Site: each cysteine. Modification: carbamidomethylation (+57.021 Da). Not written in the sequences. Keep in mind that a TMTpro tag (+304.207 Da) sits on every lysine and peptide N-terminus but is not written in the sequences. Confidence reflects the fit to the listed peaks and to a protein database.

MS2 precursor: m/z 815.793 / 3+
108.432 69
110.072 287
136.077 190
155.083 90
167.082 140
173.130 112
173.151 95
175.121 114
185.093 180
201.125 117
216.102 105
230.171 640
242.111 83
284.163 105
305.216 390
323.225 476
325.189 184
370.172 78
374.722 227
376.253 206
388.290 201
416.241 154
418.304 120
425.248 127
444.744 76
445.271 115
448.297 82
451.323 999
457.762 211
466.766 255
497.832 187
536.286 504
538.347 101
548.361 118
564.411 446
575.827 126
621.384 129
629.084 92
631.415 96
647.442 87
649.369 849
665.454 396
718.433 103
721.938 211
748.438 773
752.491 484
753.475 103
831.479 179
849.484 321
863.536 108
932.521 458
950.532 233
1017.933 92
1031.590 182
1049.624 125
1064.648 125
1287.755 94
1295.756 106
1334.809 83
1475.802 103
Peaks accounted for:
ion	m/z
internal GP	155.083
internal PS-H2O	167.082
internal VT-CO	173.130
internal PS	185.093
internal VT	201.125
tag ion	305.216
internal GPSQ	370.172
b1	376.253
y1	451.323
b2	536.286
y2	564.411
a3	621.384
y3-H2O	647.442
b3	649.369
y3	665.454
b4	748.438
y4	752.491
b5-H2O	831.479
b5	849.484
b6-H2O	932.521
b6	950.532
b7-H2O	1031.590
y7	1064.648
Putative peptide: ACLVTTVTSSGPSQSTIK [99%]
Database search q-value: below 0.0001; Protein's organism: Mus musculus; Neutral mass: 2444.357 Da; Order not shown by the fragments: V7-G11, P12-Q14

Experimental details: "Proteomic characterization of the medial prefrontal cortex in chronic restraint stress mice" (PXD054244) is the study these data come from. Species: Mus musculus. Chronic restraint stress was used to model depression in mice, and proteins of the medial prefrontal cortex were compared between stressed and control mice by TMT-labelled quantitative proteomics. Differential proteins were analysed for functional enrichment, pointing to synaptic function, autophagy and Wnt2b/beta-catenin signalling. Conditions of this sample: material: medial prefrontal cortex. Protease: trypsin. Measurements were performed with Orbitrap Fusion Lumos as the instrument.